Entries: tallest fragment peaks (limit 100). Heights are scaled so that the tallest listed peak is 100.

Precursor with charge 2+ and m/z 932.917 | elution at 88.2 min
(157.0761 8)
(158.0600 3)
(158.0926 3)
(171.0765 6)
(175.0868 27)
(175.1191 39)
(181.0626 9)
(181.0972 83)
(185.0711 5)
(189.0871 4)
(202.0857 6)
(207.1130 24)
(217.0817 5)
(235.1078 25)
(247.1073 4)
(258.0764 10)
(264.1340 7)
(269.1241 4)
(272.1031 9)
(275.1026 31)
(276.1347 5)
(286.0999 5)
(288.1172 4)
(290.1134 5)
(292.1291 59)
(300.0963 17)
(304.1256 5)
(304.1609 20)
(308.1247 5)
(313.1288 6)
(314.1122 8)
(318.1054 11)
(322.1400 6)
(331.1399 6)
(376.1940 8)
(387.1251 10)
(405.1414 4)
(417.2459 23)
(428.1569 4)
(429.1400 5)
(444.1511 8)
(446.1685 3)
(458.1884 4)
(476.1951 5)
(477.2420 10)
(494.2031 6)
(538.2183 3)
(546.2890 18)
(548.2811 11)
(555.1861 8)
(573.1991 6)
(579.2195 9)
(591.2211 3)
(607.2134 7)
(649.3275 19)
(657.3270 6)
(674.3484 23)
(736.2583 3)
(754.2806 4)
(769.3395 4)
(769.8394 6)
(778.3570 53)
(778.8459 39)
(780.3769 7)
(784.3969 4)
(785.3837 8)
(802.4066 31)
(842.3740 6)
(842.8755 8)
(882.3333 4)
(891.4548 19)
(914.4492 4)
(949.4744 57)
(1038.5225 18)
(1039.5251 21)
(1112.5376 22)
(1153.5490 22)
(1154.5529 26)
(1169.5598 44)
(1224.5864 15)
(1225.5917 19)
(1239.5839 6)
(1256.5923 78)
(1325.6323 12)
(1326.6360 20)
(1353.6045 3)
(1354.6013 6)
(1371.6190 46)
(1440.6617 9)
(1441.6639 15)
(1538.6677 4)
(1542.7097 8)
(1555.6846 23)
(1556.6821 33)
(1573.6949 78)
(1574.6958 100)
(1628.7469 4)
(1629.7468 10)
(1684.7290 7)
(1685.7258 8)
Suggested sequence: YQW[+15.9949]DSGYFQQEIER 0.75
Labelled peaks:
158.09	y1-NH3+
175.12	y1+
264.13	a2+
275.10	b2-NH3+
276.13	internal-FQ
290.11	internal-SGY-H2O
292.13	b2+
304.16	y2+
308.12	internal-SGY
331.14	internal-QW[+15.9949]
405.14	internal-W[+15.9949]DS
417.25	y3+
446.17	internal-QW[+15.9949]D
476.20	b3-H2O+
494.20	b3+
546.29	y4+
591.22	b4-H2O+
657.33	y5-NH3+
674.35	y5+
736.26	b6-NH3+
784.40	y6-H2O+
785.38	y6-NH3+
802.41	y6+
842.37	y13-H2O++
842.88	y13-H2O++ isotope
949.47	y7+
1112.54	y8+
1169.56	y9+
1256.59	y10+
1353.60	y11-H2O+
1354.60	y11-NH3+
1371.62	y11+
1555.68	y12-H2O+
1556.68	y12-H2O+ isotope
1573.69	y12+
1574.70	y12+ isotope
1684.73	y13-NH3+
1685.73	y13-NH3+ isotope

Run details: The digestion used trypsin. Acquisition was done on Q Exactive.